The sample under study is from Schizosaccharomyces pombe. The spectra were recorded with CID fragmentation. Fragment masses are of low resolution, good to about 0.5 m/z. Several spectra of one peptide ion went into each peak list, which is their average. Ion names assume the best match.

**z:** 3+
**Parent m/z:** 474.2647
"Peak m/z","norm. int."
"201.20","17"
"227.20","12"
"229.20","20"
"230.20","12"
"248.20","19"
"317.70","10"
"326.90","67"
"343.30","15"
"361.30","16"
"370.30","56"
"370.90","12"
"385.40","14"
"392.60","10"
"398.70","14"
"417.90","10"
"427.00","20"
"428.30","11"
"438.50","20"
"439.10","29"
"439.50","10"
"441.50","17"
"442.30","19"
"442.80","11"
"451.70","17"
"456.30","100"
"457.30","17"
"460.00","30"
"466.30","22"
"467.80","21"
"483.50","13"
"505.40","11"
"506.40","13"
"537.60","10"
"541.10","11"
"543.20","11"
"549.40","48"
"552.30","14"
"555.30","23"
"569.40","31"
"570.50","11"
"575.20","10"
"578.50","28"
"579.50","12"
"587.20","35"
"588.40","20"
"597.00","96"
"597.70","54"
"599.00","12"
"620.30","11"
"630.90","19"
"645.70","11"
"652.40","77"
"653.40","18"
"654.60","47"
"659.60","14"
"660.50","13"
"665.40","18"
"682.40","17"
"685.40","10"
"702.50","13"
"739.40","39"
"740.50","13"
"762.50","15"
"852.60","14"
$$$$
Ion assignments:
- y5, 555.30
- y6 +P, 652.40
- y6(2+), 326.90
- y7 +S, 739.40
- y7(2+), 370.30
- y8 +L, 852.60
- y8(2+), 427.00
- y9(2+) +L, 483.50
- y11(2+) +NI, 597.00
- y12(2+) +D, 654.60
- b2 +LD, 229.20
- b3 +N, 343.30
- b4 +I, 456.30
- b5 +L, 569.40
- b6 +L, 682.40
- b7(2+) +S, 385.40
- a2, 201.20
- a4, 428.30
- b4+i, 457.30
- b5+i, 570.50
- y6+i, 653.40
- y7+i, 740.50
Interpretation: LDNILLSPDGHVK 99%
PTMs: none
Formula: C63H105N17O20
Theoretical neutral mass: 1419.7722 Da
Share of listed intensity explained: 50%
Backbone bonds with an ion: 8 of 12
From protein: Protein kinase C-like 2 (pck2, P36583)
Order taken from the database: D9-K13